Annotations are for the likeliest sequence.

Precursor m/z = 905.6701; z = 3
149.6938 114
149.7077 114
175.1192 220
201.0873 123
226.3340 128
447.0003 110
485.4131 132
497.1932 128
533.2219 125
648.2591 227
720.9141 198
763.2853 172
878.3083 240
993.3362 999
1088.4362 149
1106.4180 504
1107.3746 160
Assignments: 175.1192 y1, 201.0873 internal-AE, 533.2219 y4, 648.2591 y5, 763.2853 y6, 878.3083 y7, 993.3362 y8, 1106.4180 y9
Leading candidate: M[Oxidation]ESEGGADDSAEEGDLLDDDDNEDR
Certainty: good, 90%
Modified residues: oxidation on M1 | Formula: C102H155N29O56S | Matched intensity: 68% | Backbone bonds with an ion: 7 of 24 | Protein: Heterogeneous nuclear ribonucleoproteins C1/C2 (HNRNPC, P07910) | Position in protein: 251-275 | Protein's organism: Homo sapiens | Order not shown by the fragments: M1-L16, N22-D24

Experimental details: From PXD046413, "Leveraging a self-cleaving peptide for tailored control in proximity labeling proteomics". Origin (species): Homo sapiens. Sample details: material: cells; extract: streptavidin pull-down of biotinylated proteins. The protein sample was treated with trypsin for digestion. Analysis was carried out on Q Exactive HF. Multiply charged fragments may be listed at their singly charged m/z, since the data were charge-deconvoluted.